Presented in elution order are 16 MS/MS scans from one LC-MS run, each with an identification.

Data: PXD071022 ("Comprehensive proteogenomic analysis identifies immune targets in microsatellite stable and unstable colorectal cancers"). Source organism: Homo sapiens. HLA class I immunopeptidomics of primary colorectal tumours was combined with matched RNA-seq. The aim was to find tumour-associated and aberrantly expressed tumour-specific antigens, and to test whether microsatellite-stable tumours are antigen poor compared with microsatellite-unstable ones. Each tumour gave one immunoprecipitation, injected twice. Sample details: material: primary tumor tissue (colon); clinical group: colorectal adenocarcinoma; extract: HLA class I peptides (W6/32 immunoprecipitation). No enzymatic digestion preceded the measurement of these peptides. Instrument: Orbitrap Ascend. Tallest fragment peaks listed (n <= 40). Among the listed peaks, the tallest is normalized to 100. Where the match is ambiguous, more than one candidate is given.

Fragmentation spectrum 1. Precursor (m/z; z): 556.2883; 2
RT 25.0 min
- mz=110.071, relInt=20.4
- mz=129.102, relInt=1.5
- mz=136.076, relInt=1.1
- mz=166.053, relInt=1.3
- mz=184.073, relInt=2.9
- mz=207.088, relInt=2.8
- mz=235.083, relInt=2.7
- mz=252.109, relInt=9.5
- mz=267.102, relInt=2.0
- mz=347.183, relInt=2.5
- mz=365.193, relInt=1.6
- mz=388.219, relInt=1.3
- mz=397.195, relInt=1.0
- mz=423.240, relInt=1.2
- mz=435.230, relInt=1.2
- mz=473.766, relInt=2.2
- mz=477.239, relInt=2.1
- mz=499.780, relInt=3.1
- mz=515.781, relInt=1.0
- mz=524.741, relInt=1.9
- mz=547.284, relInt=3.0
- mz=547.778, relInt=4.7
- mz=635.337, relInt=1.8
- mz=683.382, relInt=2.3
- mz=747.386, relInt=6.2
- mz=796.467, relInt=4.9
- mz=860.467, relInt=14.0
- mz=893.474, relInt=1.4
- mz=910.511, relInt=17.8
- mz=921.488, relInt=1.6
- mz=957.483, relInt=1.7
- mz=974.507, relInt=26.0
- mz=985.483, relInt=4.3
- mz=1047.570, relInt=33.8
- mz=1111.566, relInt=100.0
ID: HNINRPLTM[+15.9949]
Reliability: 0.99
Also possible: none close
Backbone bonds with an ion: 6 of 8
Peak annotations: 110.07 immonium H | 166.05 y1 | 235.08 b2-NH3 | 252.11 b2 | 267.10 y2 | 347.18 b3-H2O | 365.19 b3 | 423.24 b7++ | 473.77 b8++ | 477.24 y4 | 547.28 precursor-H2O++ | 547.78 precursor-NH3++ | 635.34 b5 | 683.38 y6-CH4SO | 747.39 y6 | 796.47 y7-CH4SO | 860.47 y7 | 910.51 y8-CH4SO | 957.48 y8-NH3 | 974.51 y8 | 1111.57 precursor

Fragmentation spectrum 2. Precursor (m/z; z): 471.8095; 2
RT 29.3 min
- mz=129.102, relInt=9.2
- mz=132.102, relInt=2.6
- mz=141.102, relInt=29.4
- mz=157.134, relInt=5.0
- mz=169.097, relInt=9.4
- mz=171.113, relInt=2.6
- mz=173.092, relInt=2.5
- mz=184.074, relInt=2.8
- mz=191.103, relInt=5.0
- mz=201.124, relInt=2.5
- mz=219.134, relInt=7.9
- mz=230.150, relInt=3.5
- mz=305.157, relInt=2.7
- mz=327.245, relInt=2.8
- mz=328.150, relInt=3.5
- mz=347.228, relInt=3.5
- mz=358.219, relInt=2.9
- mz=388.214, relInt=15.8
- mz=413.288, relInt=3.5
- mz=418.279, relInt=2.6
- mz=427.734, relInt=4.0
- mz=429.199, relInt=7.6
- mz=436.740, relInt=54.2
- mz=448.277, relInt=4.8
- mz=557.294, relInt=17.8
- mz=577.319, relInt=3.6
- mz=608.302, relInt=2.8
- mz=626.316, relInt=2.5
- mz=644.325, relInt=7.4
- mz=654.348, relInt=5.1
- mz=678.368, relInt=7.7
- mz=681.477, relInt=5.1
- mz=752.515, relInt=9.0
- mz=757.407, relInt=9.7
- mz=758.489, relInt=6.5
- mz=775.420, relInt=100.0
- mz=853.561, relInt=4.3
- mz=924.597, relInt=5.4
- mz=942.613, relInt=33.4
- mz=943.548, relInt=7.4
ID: AIKRIVATA
Reliability: 0.90
Also possible: none close
Backbone bonds with an ion: 4 of 8
Peak annotations: 157.13 a2 | 173.09 y2-H2O | 191.10 y2 | 418.28 b8-H2O++ | 681.48 b6 | 752.52 b7 | 758.49 y7 | 853.56 b8 | 942.61 precursor
Probably mixed in: APPTETKSL/2 at m/z 472.26, with 132.10 y1 | 169.10 b2 | 219.13 y2 | 347.23 y3 | 448.28 y4 | 577.32 y5 | 678.37 y6 | 775.42 y7

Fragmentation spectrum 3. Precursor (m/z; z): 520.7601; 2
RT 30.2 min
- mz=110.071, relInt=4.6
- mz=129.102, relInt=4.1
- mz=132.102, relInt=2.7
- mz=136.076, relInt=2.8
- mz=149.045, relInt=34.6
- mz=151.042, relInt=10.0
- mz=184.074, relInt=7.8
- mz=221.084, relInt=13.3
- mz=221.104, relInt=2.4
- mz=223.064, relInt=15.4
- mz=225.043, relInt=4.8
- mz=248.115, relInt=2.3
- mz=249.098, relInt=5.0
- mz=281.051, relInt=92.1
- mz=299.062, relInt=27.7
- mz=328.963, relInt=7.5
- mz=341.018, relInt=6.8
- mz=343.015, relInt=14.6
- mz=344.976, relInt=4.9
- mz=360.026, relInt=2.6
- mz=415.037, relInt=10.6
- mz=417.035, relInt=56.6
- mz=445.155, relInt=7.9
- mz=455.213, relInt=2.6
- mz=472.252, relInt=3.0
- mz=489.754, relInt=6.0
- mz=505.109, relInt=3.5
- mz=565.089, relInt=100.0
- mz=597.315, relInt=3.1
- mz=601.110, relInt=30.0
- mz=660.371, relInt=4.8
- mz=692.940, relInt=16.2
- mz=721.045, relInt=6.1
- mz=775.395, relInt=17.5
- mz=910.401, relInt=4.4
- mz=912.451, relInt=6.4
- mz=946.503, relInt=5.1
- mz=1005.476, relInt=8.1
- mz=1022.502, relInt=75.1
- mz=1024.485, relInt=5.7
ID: QHDDRVTGL
Reliability: 0.90
Also possible: none close
Backbone bonds with an ion: 4 of 8
Peak annotations: 110.07 immonium H | 132.10 y1 | 248.12 b2-H2O | 249.10 b2-NH3 | 455.21 b8++ | 660.37 y6 | 775.40 y7 | 912.45 y8

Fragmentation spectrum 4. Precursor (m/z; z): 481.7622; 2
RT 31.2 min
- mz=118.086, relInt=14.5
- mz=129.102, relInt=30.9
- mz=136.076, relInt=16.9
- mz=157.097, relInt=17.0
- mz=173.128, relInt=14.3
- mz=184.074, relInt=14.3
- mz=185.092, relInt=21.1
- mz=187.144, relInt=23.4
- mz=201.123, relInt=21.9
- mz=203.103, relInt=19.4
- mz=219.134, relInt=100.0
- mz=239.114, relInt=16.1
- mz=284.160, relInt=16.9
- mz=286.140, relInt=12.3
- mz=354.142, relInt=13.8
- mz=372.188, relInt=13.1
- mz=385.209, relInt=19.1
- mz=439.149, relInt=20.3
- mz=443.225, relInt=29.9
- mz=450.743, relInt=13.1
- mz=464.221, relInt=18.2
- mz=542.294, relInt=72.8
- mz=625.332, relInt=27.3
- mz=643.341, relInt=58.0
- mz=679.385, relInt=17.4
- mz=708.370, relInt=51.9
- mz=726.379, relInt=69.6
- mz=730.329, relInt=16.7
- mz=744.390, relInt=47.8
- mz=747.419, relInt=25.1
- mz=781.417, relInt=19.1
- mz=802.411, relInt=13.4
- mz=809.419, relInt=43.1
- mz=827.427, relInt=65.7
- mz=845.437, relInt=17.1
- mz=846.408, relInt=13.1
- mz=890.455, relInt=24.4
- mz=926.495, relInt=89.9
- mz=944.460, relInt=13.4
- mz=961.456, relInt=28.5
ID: GAKDAVTTTV
Reliability: 0.99
Also possible: none close
Backbone bonds with an ion: 6 of 9
Peak annotations: 118.09 y1 | 185.09 int. TT-H2O | 201.12 y2-H2O | 203.10 int. TT | 219.13 y2 | 286.14 int. DAV | 372.19 b4 | 443.23 b5 | 542.29 b6 | 625.33 b7-H2O | 643.34 b7 | 726.38 b8-H2O | 744.39 b8 | 827.43 b9-H2O | 845.44 b9

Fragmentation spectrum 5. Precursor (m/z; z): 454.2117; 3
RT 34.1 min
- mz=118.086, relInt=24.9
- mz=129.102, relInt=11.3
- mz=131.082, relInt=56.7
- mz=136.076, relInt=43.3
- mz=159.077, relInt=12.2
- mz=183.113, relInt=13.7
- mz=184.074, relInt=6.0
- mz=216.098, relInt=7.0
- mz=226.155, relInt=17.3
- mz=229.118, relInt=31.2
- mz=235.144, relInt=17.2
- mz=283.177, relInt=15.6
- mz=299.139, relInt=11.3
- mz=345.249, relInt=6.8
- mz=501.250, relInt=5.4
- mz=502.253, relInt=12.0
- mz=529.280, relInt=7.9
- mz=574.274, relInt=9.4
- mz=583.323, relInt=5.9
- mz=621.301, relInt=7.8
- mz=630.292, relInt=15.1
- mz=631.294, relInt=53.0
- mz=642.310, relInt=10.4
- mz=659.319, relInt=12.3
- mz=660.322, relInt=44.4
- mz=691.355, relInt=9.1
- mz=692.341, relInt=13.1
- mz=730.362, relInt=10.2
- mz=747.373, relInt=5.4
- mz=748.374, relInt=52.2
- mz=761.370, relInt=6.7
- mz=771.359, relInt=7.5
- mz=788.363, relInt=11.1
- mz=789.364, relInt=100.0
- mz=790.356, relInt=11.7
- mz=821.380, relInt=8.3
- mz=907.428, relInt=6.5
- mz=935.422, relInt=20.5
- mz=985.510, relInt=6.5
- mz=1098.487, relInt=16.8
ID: VYYNEASSHKY
Reliability: 0.99
Also possible: none close
Backbone bonds with an ion: 5 of 10
Peak annotations: 136.08 immonium Y | 235.14 a2 | 621.30 y5 | 692.34 y6 | 821.38 y7 | 935.42 y8 | 1098.49 y9
Probably mixed in: SAGPKSMEV/2 at m/z 453.22, with 118.09 y1 | 159.08 b2 | 216.10 b3 | 659.32 b7 | 747.37 y7 | 788.36 b8

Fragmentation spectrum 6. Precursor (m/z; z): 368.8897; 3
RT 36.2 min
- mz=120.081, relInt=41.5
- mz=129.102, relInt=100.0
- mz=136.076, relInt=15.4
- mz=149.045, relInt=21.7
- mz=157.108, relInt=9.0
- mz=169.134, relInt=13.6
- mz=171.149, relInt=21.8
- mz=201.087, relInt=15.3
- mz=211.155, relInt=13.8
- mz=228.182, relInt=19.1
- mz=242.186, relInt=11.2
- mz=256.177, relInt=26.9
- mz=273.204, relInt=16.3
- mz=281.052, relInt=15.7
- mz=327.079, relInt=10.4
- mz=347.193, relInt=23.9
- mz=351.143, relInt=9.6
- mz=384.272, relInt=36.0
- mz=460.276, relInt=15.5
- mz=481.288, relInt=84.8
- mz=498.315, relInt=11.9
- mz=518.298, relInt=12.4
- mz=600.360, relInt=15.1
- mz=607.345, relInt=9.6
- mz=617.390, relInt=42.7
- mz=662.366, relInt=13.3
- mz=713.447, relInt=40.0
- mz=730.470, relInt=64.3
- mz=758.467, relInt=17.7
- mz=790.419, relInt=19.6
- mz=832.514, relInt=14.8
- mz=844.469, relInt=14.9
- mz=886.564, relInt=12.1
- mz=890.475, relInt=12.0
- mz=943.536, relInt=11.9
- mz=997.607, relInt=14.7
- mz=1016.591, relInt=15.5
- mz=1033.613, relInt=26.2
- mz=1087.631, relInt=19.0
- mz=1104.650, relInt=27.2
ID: RVKNFLKEA
Reliability: 0.99
Also possible: none close
Backbone bonds with an ion: 6 of 8
Peak annotations: 120.08 b2-NH3++ | 201.09 y2-H2O | 228.18 a2 | 256.18 b2 | 347.19 y3 | 384.27 b3 | 460.28 y4 | 481.29 b4-NH3 | 498.32 b4 | 518.30 int. FLKE | 607.35 y5 | 730.47 a6 | 758.47 b6 | 886.56 b7 | 1104.65 precursor

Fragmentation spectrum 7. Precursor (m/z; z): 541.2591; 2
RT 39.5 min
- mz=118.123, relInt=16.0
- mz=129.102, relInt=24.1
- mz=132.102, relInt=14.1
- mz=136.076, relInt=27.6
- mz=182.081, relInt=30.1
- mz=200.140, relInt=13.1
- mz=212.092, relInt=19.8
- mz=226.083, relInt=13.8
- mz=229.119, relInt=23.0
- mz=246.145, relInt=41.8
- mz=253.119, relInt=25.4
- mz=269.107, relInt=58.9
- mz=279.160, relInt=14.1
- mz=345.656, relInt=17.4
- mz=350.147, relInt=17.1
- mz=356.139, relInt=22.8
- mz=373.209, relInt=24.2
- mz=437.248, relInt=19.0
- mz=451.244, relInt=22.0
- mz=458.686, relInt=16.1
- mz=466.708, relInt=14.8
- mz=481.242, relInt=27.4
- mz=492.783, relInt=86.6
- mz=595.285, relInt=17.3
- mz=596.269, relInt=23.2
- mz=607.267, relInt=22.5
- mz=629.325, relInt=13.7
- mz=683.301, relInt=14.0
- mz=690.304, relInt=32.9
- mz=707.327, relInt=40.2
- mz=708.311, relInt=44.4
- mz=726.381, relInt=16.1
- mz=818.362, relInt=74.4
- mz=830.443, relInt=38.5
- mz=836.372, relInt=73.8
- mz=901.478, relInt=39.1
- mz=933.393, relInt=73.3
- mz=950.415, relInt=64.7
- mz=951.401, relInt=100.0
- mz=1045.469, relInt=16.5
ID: MHSPPGTQNI
Reliability: 0.99
Also possible: none close
Backbone bonds with an ion: 7 of 9
Peak annotations: 132.10 y1 | 229.12 y2-NH3 | 246.15 y2 | 269.11 b2 | 345.66 b7-H2O++ | 356.14 b3 | 466.71 b9-H2O++ | 481.24 int. PPGTQ | 595.29 int. PPGTQN | 607.27 b6 | 629.33 y6 | 690.30 b7-H2O | 708.31 b7 | 726.38 y7 | 818.36 b8-H2O | 836.37 b8 | 933.39 b9-NH3 | 950.42 b9

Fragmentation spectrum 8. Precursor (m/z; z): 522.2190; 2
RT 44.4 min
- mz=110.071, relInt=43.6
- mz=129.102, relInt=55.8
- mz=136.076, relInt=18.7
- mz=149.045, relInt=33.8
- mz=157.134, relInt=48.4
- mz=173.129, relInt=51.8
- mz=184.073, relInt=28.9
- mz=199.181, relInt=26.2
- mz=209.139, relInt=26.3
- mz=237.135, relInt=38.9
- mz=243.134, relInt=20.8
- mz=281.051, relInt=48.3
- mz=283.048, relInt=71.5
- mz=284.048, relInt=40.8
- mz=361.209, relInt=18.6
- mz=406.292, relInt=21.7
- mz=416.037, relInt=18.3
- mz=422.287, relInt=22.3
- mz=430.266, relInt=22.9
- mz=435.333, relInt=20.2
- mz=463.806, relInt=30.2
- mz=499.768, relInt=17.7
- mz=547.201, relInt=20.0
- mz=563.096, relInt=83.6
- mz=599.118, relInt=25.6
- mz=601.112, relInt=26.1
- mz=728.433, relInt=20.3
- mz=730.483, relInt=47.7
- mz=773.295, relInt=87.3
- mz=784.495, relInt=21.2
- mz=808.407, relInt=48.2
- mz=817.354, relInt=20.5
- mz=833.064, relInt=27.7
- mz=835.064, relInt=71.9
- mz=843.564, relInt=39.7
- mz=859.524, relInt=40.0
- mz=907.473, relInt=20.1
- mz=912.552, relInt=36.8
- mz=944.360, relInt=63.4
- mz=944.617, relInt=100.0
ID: VGNPEHMEM
Reliability: 0.90
Also possible: none close
Backbone bonds with an ion: 3 of 8
Peak annotations: 110.07 immonium H | 129.10 a2 | 547.20 y4 | 773.30 y6 | 944.36 y8

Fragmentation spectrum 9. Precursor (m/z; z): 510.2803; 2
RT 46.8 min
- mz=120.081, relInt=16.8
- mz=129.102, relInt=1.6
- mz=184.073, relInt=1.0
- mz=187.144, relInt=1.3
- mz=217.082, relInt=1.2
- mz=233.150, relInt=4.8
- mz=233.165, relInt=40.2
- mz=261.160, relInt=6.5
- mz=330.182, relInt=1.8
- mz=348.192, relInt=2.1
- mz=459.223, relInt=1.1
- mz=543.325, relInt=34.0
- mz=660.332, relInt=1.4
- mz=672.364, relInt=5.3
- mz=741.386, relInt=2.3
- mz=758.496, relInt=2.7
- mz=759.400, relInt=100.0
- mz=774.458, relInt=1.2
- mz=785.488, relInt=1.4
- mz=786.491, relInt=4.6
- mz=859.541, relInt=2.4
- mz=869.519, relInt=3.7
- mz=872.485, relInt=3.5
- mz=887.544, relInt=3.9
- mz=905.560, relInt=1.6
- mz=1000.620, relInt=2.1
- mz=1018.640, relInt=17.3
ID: FISEPARTV
Reliability: 0.99
Also possible: none close
Backbone bonds with an ion: 4 of 8
Peak annotations: 120.08 immonium F | 217.08 int. SE | 233.17 a2 | 261.16 b2 | 330.18 b3-H2O | 348.19 b3 | 459.22 b4-H2O | 543.33 y5 | 672.36 y6 | 741.39 y7-H2O | 759.40 y7 | 872.49 y8

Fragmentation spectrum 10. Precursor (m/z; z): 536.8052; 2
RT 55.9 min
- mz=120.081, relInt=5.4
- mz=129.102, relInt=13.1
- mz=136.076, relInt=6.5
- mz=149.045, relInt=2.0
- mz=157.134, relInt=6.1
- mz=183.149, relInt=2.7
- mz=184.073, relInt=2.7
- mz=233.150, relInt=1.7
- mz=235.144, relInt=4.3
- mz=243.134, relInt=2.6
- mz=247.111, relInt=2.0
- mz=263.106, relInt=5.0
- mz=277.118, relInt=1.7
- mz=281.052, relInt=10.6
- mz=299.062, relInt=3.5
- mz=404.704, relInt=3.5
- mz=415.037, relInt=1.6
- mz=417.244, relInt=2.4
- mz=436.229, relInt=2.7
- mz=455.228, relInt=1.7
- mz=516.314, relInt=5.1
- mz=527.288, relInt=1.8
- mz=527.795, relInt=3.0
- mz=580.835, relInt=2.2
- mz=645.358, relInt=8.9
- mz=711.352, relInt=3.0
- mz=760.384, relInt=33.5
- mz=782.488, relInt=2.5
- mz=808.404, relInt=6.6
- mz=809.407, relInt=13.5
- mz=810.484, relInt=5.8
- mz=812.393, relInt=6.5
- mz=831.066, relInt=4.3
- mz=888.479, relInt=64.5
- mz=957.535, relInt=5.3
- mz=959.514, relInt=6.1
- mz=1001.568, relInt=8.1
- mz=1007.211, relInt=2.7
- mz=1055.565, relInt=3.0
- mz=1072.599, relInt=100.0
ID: ALKDEVREL
Reliability: 0.99
Also possible: none close
Backbone bonds with an ion: 6 of 8
Peak annotations: 157.13 a2 | 243.13 y2-H2O | 417.24 y3 | 436.23 y7-NH3++ | 516.31 y4 | 527.80 precursor-H2O++ | 645.36 y5 | 760.38 y6 | 888.48 y7 | 1001.57 y8 | 1072.60 precursor

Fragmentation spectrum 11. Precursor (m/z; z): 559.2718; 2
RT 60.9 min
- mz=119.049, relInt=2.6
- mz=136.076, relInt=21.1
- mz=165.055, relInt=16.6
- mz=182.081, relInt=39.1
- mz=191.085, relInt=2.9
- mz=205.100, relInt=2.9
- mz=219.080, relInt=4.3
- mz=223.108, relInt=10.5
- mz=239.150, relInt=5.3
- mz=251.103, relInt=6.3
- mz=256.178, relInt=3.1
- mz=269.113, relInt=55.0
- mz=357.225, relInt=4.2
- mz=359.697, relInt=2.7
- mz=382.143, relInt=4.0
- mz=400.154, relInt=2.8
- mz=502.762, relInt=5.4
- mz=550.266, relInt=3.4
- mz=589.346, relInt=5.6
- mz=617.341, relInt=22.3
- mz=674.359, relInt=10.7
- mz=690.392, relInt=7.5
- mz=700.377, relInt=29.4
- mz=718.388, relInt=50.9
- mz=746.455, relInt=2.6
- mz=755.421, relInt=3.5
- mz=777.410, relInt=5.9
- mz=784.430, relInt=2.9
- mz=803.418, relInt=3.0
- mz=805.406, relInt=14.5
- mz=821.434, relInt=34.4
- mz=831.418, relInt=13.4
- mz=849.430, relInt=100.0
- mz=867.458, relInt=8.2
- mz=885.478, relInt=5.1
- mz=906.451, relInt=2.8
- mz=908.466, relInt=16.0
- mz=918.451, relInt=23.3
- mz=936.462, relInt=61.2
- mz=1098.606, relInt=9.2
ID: VRTPYTMSY
Reliability: 0.99
Also possible: none close
Backbone bonds with an ion: 6 of 8
Peak annotations: 136.08 immonium Y | 182.08 y1 | 191.09 int. MS-CO | 219.08 int. MS | 239.15 b2-NH3 | 251.10 y2-H2O | 256.18 b2 | 269.11 y2 | 357.23 b3 | 359.70 b6++ | 382.14 y3-H2O | 400.15 y3 | 550.27 precursor-H2O++ | 589.35 a5 | 617.34 b5 | 690.39 a6 | 700.38 b6-H2O | 718.39 b6 | 821.43 a7 | 831.42 b7-H2O | 849.43 b7 | 908.47 a8 | 918.45 b8-H2O | 936.46 b8

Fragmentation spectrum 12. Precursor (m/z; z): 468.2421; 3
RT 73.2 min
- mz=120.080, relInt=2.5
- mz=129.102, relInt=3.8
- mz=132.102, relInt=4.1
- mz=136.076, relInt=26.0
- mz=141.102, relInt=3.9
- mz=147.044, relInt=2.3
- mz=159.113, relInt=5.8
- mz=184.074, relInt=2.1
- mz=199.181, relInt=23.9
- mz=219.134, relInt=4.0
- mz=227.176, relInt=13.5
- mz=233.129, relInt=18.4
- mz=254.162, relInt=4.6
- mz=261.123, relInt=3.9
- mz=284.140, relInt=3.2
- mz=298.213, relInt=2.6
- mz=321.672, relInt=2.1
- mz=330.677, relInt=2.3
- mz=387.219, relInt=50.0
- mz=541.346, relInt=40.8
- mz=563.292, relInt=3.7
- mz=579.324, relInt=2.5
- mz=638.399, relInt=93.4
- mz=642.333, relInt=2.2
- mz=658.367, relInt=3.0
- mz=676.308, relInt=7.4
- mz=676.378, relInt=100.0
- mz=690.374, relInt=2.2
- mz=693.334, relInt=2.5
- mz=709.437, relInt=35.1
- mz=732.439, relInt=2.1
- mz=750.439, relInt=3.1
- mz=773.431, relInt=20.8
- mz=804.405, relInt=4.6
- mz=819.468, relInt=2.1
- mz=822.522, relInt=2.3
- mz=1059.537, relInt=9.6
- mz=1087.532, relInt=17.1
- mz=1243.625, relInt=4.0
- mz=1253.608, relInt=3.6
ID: RPYGSDKPWPSL
Reliability: 0.90
Also possible: none close
Backbone bonds with an ion: 6 of 11
Peak annotations: 132.10 y1 | 136.08 immonium Y | 219.13 y2 | 254.16 b2 | 676.31 b6 | 804.41 b7 | 1059.54 a9 | 1087.53 b9 | 1253.61 b11-H2O
Probably mixed in: LLAPPGRLV/2 at m/z 468.31, with 227.18 b2 | 298.21 b3 | 541.35 y5 | 638.40 y6 | 709.44 y7 | 822.52 y8

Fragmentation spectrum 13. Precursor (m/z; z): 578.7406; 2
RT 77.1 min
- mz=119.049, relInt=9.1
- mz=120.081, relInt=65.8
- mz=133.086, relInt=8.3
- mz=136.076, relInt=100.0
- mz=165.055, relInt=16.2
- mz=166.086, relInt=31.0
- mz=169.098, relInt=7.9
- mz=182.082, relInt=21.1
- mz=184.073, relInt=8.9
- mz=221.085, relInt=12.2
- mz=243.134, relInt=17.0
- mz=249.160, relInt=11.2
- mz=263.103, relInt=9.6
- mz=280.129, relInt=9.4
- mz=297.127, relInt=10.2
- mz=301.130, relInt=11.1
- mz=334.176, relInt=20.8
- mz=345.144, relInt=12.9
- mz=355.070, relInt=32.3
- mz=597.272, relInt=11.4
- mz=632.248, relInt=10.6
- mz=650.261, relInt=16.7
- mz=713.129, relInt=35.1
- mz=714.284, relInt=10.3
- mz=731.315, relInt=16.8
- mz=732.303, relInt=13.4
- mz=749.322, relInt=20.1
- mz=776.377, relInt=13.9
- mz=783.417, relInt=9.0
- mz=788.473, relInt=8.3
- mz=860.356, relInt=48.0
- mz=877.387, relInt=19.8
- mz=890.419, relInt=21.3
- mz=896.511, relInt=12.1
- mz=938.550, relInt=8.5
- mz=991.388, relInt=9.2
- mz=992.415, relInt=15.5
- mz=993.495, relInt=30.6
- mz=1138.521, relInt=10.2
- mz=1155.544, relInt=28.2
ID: SHEGSSFQMF
Reliability: 0.90
Also possible: none close
Backbone bonds with an ion: 3 of 9
Peak annotations: 120.08 immonium F | 166.09 y1 | 297.13 y2 | 714.28 b7-H2O | 732.30 b7 | 860.36 b8 | 991.39 b9

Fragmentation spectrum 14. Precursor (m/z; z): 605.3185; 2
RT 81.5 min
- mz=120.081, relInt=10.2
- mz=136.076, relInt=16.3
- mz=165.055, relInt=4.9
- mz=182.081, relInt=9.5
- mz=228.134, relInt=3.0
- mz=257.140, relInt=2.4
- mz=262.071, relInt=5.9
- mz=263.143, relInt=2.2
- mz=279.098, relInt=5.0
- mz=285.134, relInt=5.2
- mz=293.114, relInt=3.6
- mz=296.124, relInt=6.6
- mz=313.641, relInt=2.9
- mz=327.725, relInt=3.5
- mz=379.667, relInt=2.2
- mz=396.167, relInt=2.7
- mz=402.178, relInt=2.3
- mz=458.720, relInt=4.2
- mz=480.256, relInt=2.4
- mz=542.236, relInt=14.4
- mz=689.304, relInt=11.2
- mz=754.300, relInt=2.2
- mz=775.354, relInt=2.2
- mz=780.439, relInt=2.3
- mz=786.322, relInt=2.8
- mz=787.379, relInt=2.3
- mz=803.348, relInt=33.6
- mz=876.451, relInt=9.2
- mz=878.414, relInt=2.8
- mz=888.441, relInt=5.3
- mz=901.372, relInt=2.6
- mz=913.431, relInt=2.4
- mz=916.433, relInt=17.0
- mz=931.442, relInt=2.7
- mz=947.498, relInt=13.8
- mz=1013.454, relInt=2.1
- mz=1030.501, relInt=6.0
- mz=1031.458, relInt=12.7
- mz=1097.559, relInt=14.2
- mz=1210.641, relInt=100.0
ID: THQLPVAEAML
Reliability: 0.90
Also possible: none close
Backbone bonds with an ion: 3 of 10
Peak annotations: 263.14 y2 | 480.26 b4 | 876.45 b8 | 947.50 b9
Probably mixed in: HFEQFNINY/2 at m/z 606.28, with 182.08 y1 | 285.13 b2 | 296.12 y2 | 542.24 b4 | 689.30 b5 | 803.35 b6 | 916.43 b7

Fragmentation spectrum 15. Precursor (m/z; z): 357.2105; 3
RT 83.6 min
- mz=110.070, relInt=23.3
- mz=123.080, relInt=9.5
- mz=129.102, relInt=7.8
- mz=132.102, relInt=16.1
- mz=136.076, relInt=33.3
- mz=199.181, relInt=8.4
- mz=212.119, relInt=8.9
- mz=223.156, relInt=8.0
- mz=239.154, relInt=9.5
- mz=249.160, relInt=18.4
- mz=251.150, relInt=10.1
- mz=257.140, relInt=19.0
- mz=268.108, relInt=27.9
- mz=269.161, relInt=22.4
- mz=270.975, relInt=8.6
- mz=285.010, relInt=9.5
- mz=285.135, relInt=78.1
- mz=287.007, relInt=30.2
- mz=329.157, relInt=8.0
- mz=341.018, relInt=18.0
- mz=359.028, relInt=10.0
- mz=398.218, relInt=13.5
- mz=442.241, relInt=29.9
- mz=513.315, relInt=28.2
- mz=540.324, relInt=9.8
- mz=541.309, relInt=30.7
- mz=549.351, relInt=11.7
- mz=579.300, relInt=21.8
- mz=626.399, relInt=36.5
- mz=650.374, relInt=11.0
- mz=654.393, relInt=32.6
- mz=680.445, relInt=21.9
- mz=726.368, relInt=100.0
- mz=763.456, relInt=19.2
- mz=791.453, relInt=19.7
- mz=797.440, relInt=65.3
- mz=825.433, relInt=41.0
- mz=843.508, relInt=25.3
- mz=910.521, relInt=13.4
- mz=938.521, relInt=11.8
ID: FHIGDRVLI
Reliability: 0.99
Also possible: none close
Backbone bonds with an ion: 5 of 8
Peak annotations: 110.07 immonium H | 132.10 y1 | 257.14 a2 | 285.14 b2 | 329.16 int. GDR | 398.22 b3 | 442.24 int. IGDR | 654.39 y6-H2O | 726.37 b6 | 797.44 a7 | 825.43 b7 | 910.52 a8 | 938.52 b8

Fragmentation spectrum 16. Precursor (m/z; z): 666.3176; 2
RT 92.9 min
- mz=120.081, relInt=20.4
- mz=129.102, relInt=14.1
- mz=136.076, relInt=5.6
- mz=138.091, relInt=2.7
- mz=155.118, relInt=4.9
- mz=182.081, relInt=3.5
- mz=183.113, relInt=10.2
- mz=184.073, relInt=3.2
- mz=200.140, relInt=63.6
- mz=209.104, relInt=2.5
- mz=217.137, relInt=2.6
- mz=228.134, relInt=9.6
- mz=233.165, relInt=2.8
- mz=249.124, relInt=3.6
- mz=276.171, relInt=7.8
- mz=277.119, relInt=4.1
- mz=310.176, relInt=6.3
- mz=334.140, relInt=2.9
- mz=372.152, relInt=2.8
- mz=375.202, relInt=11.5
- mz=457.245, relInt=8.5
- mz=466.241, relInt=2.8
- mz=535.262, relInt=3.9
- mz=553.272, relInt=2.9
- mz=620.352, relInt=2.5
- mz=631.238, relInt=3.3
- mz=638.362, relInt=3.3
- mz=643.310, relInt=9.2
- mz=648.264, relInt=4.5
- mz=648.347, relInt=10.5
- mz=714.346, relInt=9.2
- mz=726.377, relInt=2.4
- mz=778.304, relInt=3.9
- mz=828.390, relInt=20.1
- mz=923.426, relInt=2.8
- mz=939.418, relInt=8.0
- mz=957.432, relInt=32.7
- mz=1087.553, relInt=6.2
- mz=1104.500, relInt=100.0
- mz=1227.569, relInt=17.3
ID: NLFENAGEFKY
Reliability: 0.99
Also possible: none close
Backbone bonds with an ion: 8 of 10
Peak annotations: 120.08 immonium F | 136.08 immonium Y | 182.08 y1 | 200.14 a2 | 228.13 b2 | 249.12 int. FE-CO | 276.17 int. FK | 277.12 int. FE | 310.18 y2 | 334.14 int. GEF | 372.15 int. ENAG | 375.20 b3 | 457.25 y3 | 643.31 y5 | 714.35 y6 | 828.39 y7 | 939.42 y8-H2O | 957.43 y8 | 1104.50 y9